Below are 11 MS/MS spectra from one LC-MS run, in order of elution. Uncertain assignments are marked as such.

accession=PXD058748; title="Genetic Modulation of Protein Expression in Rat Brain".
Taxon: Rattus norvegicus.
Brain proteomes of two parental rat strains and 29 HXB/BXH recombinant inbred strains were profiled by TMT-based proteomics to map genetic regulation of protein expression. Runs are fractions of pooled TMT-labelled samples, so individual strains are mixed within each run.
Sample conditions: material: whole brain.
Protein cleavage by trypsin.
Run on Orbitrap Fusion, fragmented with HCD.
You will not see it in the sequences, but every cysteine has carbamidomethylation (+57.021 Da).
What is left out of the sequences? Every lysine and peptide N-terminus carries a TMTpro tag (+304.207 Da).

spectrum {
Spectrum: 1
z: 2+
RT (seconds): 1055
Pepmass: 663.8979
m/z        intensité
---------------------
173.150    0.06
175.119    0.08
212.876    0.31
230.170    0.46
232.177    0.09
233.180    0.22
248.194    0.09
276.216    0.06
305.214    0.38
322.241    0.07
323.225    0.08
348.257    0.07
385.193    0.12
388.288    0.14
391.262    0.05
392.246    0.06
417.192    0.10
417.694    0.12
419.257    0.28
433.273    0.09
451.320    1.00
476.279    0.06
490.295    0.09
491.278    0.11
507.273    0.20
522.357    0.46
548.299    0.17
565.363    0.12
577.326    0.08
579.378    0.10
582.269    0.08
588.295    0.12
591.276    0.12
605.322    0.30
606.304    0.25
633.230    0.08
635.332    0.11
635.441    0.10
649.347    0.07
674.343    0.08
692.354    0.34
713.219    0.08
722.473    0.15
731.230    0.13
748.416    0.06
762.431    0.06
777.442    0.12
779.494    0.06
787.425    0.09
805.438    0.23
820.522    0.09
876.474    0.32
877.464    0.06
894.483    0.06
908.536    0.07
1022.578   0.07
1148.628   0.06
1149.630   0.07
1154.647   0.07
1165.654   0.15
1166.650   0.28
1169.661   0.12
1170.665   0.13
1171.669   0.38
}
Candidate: NGESIAK
Probability correct: 90%
Modifications: only the fixed ones
Formula: C45[13C]14H101N11[15N]4O18
Calculated monoisotopic mass: 1325.7800 Da
Mass error: +0.9 ppm
Measured neutral mass: 1325.781 Da
Order not fixed by the main ion series: none
Fragment ions:
cleaved tag	305.214
a1	391.262
b1	419.257
y1	451.320
b2	476.279
y2	522.357
a3	577.326
b3-17	588.295
b3	605.322
y3	635.441
b4-18	674.343
b4	692.354
y4	722.473
a5	777.442
b5-18	787.425
b5	805.438
b6	876.474
y6	908.536

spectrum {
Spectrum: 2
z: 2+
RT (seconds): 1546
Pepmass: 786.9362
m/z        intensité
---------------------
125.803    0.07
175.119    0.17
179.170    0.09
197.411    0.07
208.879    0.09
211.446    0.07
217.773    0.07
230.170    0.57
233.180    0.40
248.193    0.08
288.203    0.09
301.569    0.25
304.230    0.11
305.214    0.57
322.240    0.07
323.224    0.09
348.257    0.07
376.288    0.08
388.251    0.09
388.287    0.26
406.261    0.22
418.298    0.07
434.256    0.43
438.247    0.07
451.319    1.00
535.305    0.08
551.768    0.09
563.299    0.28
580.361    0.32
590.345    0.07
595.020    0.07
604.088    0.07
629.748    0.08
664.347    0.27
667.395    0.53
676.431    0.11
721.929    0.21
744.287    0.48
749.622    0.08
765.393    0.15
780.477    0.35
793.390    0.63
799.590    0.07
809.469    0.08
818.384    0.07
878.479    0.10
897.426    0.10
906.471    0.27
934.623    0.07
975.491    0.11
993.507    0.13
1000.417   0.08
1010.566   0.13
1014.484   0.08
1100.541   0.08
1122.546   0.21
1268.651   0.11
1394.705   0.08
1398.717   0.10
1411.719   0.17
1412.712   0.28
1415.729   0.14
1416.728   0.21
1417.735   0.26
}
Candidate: EETELSEK
Probability correct: 95%
Modifications: only the fixed ones
Formula: C55[13C]14H115N11[15N]4O25
Calculated monoisotopic mass: 1571.8540 Da
Mass error: +2.5 ppm
Measured neutral mass: 1571.858 Da
Order not fixed by the main ion series: none
Fragment ions:
cleaved tag	305.214
a1	406.261
b1	434.256
y1	451.319
a2	535.305
b2	563.299
y2	580.361
b3	664.347
y3	667.395
a4	765.393
y4	780.477
b4	793.390
a5	878.479
b5	906.471
b6-18	975.491
b6	993.507
y6	1010.566
b7	1122.546

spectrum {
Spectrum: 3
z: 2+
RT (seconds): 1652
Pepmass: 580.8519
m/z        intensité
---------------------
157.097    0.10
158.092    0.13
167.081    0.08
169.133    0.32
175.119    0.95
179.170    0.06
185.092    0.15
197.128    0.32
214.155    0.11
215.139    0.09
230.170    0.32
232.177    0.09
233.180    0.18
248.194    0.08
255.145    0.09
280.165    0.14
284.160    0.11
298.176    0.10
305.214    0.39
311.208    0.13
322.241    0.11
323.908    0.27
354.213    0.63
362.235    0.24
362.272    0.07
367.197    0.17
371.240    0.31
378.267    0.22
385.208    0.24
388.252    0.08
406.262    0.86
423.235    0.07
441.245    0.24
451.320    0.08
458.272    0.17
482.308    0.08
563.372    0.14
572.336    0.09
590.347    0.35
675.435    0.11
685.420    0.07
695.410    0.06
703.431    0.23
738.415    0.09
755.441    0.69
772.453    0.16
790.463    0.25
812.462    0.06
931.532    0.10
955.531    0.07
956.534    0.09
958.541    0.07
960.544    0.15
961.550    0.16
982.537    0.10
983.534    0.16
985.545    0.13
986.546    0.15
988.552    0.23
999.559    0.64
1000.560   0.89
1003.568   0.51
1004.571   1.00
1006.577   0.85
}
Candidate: TPSISPVR
Probability correct: 80%
Measured neutral mass: 1159.689 Da
Fragment ions:
y1-17	158.092
y1	175.119
int(PSI-18)	280.165
int(SPV)	284.160
int(PSI)	298.176
cleaved tag	305.214
y3-17	354.213
y3	371.240
a1	378.267
int(PSIS)	385.208
b1	406.262
y4-17	441.245
y4	458.272
precursor-17(2+)	572.336
b3	590.347
a4	675.435
b4-18	685.420
b4	703.431
y7-17	738.415
y7	755.441
b5-18	772.453
b5	790.463

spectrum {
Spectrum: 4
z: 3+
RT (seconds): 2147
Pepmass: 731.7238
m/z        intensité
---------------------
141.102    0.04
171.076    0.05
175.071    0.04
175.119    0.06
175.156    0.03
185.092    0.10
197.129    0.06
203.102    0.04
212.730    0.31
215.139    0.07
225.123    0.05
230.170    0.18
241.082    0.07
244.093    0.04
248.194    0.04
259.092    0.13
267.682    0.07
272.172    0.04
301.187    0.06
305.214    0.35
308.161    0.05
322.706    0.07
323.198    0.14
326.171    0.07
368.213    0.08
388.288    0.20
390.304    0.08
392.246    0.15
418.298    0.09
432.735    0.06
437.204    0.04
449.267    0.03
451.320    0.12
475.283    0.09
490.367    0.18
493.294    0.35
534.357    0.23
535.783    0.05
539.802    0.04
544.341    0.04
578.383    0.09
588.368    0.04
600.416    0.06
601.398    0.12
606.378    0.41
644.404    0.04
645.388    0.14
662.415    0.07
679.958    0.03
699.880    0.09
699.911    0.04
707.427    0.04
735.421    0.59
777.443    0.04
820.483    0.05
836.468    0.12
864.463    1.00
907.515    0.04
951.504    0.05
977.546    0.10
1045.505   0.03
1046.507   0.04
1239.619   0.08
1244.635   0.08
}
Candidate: STIEEITTSSNQKM[Oxidation]
Probability correct: 90%
Modifications: oxidation on M14
Formula: C79[13C]14H159N19[15N]4O34S
Calculated monoisotopic mass: 2192.1492 Da
Mass error: +0.2 ppm
Measured neutral mass: 2192.150 Da
Order not fixed by the main ion series: T7-M14
Fragment ions:
cleaved tag	305.214
b1	392.246
b2-18	475.283
b2	493.294
y2-64	534.357
a3	578.383
b3-18	588.368
b3	606.378
y3-64	662.415
a4	707.427
b4	735.421
a5	836.468
b5	864.463
b6	977.546

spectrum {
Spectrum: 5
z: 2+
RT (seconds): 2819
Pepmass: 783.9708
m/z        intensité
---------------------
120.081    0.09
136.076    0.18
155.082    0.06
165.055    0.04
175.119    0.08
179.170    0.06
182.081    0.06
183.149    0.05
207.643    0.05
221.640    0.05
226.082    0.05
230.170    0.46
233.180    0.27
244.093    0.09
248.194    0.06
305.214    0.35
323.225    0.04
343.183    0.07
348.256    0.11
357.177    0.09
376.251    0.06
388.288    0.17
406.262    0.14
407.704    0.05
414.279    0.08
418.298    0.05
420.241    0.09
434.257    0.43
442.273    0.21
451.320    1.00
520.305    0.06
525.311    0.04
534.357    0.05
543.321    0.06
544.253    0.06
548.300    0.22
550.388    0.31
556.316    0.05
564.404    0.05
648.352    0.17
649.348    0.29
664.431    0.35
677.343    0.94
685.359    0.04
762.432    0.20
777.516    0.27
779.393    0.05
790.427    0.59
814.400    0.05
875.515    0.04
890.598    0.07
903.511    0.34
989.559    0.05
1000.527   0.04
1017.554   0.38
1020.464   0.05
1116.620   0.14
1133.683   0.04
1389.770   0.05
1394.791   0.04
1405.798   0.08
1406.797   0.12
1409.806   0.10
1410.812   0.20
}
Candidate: ENEILNVK
Probability correct: 95%
Modifications: only the fixed ones
Formula: C57[13C]14H121N13[15N]4O21
Calculated monoisotopic mass: 1565.9274 Da
Mass error: -0.2 ppm
Measured neutral mass: 1565.927 Da
Order not fixed by the main ion series: none
Fragment ions:
int(NE-18)	226.082
int(NE)	244.093
cleaved tag	305.214
int(NEI)	357.177
a1	406.262
b1	434.257
y1	451.320
a2	520.305
b2	548.300
y2	550.388
a3	649.348
y3	664.431
b3	677.343
a4	762.432
y4	777.516
b4	790.427
a5	875.515
y5	890.598
b5	903.511
a6	989.559
b6-17	1000.527
b6	1017.554
b7	1116.620
y7	1133.683

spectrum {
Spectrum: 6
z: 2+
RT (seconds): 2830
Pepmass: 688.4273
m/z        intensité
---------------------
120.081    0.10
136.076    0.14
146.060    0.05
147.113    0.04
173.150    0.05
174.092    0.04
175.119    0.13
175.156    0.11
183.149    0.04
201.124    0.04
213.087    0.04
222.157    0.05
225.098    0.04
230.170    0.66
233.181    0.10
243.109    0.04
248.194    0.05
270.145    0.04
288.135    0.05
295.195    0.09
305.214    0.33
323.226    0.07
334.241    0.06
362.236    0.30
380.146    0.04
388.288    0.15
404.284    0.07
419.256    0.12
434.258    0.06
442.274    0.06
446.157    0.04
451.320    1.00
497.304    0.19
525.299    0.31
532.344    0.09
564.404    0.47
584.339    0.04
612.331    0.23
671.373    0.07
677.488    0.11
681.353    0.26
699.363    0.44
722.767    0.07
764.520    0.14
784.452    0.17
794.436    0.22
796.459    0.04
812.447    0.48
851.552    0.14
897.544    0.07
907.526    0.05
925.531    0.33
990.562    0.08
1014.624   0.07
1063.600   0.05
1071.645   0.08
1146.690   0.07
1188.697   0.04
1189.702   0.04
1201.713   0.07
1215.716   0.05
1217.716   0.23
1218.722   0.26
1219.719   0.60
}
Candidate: GYSSLLK
Probability correct: 95%
Modifications: only the fixed ones
Formula: C51[13C]14H108N10[15N]4O17
Calculated monoisotopic mass: 1374.8368 Da
Mass error: +2.4 ppm
Measured neutral mass: 1374.840 Da
Order not fixed by the main ion series: none
Fragment ions:
imm. Y	136.076
int(SL)	201.124
cleaved tag	305.214
a1	334.241
b1	362.236
y1	451.320
a2	497.304
b2	525.299
y2	564.404
a3	584.339
b3	612.331
a4	671.373
y3	677.488
b4-18	681.353
b4	699.363
y4	764.520
a5	784.452
b5-18	794.436
b5	812.447
y5	851.552
b6-18	907.526
b6	925.531
y6	1014.624

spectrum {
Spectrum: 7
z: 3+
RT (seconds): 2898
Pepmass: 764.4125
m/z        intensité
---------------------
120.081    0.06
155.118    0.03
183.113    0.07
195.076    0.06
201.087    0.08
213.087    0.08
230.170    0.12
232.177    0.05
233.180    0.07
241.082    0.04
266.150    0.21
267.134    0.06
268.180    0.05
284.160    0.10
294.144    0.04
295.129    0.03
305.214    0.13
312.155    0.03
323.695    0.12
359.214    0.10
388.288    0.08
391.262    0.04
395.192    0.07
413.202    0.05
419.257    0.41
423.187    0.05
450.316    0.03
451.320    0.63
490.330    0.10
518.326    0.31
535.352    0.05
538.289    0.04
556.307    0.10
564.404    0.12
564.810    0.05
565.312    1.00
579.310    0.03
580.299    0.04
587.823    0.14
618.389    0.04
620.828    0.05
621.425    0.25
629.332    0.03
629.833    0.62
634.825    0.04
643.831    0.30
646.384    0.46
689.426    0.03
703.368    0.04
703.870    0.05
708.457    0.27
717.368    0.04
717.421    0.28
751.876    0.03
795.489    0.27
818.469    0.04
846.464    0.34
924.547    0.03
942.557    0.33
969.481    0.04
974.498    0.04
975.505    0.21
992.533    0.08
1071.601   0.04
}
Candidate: NVACSYLDINESGLK
Probability correct: 70%
Measured neutral mass: 2290.216 Da
Fragment ions:
cleaved tag	305.214
a1	391.262
b1	419.257
y1	451.320
a2	490.330
b2	518.326
y2	564.404
y3	621.425
y4	708.457

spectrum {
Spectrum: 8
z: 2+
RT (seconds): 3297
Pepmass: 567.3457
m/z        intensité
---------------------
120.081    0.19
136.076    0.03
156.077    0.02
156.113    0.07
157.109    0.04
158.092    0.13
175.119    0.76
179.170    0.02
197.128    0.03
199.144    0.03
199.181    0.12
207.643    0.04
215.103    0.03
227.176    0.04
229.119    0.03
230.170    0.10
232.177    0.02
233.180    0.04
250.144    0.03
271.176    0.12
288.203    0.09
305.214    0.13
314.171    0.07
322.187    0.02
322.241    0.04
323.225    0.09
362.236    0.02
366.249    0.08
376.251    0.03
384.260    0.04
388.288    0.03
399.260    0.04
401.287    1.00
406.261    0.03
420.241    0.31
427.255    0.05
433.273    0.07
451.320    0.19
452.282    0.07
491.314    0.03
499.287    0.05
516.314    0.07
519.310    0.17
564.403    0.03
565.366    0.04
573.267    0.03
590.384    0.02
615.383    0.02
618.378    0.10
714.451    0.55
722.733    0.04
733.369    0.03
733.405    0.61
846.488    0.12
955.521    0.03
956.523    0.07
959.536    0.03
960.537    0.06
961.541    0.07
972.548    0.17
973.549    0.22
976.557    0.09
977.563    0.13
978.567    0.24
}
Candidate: DVVDLIR
Probability correct: 80%
Not ruled out: DVVDLLR, 5%
Measured neutral mass: 1132.677 Da
Fragment ions under the best match:
y1-18	157.109
y1-17	158.092
y1	175.119
int(VV)	199.144
int(LI-28)	199.181
int(VD)	215.103
int(LI)	227.176
int(DL)	229.119
y4-17(2+)	250.144
y2-17	271.176
y2	288.203
cleaved tag	305.214
int(VVD)	314.171
y3-17	384.260
y3	401.287
b1	420.241
int(VVDL)	427.255
a2	491.314
y4-17	499.287
y4	516.314
b2	519.310
a3	590.384
y5	615.383
b3	618.378
y6	714.451
b4	733.405
b5	846.488

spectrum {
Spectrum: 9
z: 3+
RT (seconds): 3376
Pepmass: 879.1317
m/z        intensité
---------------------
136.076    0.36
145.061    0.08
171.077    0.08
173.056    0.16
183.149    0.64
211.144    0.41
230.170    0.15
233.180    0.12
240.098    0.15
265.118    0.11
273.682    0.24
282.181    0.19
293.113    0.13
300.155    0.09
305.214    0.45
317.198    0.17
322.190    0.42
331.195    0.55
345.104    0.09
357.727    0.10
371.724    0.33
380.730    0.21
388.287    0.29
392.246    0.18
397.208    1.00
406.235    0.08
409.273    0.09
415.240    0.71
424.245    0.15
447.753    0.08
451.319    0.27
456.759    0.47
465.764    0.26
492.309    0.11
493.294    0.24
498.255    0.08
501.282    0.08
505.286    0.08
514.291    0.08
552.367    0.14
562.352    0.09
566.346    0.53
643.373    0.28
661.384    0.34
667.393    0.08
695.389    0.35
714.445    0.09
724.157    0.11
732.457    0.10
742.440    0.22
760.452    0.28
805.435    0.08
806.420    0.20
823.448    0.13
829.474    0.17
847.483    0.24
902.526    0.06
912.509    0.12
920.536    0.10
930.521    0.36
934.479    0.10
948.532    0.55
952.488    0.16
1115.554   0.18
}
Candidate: SGPPVSTLTYWYFFSM[Oxidation]K
Probability correct: 80%
Measured neutral mass: 2634.373 Da
Fragment ions:
imm. Y	136.076
cleaved tag	305.214
b1	392.246
y1	451.319
b4	643.373
a5	714.445
b5	742.440
b6	829.474
a7	902.526
b7-18	912.509
b7	930.521

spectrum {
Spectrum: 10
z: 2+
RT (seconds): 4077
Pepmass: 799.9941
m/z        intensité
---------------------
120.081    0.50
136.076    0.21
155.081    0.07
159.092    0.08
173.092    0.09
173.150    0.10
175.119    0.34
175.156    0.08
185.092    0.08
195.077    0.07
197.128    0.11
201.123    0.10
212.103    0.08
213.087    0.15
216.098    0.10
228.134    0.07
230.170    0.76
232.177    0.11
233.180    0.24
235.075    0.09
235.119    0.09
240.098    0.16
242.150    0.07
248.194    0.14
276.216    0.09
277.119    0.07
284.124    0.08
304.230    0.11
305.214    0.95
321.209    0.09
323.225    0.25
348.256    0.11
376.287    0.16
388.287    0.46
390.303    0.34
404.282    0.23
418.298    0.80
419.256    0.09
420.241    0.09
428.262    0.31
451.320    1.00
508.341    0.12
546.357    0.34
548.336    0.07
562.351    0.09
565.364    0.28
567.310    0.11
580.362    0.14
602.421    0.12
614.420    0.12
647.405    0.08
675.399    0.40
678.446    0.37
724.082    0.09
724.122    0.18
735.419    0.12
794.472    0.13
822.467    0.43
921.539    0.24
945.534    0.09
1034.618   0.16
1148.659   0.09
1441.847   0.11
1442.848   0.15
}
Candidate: LQEFVLNK
Probability correct: 95%
Modifications: only the fixed ones
Formula: C62[13C]14H125N13[15N]4O19
Calculated monoisotopic mass: 1597.9689 Da
Mass error: +3.0 ppm
Measured neutral mass: 1597.974 Da
Order not fixed by the main ion series: none
Fragment ions:
imm. F	120.081
cleaved tag	305.214
a1	390.303
b1	418.298
y1	451.320
b2	546.357
y2-17	548.336
y2	565.364
a3	647.405
b3	675.399
y3	678.446
a4	794.472
b4	822.467
b5	921.539
b6	1034.618
b7	1148.659

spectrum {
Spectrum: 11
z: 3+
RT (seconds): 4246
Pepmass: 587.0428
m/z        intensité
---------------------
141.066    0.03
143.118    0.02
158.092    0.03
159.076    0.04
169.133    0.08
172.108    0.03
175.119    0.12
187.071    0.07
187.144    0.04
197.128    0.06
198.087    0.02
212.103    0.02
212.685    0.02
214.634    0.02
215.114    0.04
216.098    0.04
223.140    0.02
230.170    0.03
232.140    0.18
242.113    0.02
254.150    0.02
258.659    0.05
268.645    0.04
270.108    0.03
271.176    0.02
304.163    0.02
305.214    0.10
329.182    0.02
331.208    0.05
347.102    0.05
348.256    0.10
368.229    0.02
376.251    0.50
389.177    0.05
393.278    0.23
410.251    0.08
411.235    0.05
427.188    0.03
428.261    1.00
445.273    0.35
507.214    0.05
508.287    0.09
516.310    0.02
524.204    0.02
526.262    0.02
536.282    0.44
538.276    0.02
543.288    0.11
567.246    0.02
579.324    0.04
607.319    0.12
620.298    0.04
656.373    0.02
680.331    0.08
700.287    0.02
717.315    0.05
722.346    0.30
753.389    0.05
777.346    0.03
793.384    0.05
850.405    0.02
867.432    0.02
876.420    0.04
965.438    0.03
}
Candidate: ACAKKLR
Probability correct: 40%
Measured neutral mass: 1758.107 Da
Fragment ions:
y1-17	158.092
y1	175.119
y2-17	271.176
cleaved tag	305.214
a1	348.256
b1	376.251
a2	508.287
b2	536.282
a3	579.324
b3	607.319